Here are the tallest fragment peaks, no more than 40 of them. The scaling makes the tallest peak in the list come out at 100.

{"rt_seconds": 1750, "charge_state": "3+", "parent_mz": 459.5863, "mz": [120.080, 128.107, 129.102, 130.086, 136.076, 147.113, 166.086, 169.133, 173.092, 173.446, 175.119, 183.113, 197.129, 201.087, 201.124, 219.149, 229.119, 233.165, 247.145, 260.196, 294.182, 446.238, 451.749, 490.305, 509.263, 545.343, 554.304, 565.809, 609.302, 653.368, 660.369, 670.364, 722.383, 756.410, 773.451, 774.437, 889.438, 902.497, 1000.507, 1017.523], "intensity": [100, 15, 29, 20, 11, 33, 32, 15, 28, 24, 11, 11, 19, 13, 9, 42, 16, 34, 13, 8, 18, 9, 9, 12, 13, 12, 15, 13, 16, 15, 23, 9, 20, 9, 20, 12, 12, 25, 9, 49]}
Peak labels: 120.080 immonium F, 129.102 y1-18, 130.086 y1-17, 147.113 y1, 201.124 internal LD-28, 219.149 a2, 229.119 internal LD, 247.145 b2, 451.749 y7^2, 509.263 y8^2, 545.343 y4, 565.809 y9^2, 660.369 y5, 773.451 y6, 902.497 y7, 1000.507 y8-17, 1017.523 y8
Top hit: VFLDEIDRIEK (confident, 99%)
Mods: none
Chemical formula: C62H101N15O20
Calculated mass: 1375.7347 Da
Intensity explained: 54%
Bonds covered: 7 of 10
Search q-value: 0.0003
Species: Fusobacterium nucleatum
Precursor neutral mass: 1375.737 Da
Stretches of unproven order: V1-F2, R8-E10

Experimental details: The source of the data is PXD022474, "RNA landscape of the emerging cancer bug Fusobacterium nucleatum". The sample is from Fusobacterium nucleatum subsp. nucleatum ATCC 23726. Digestion: trypsin. The peptide ions were fragmented by HCD; the mass spectrometer was Orbitrap Fusion.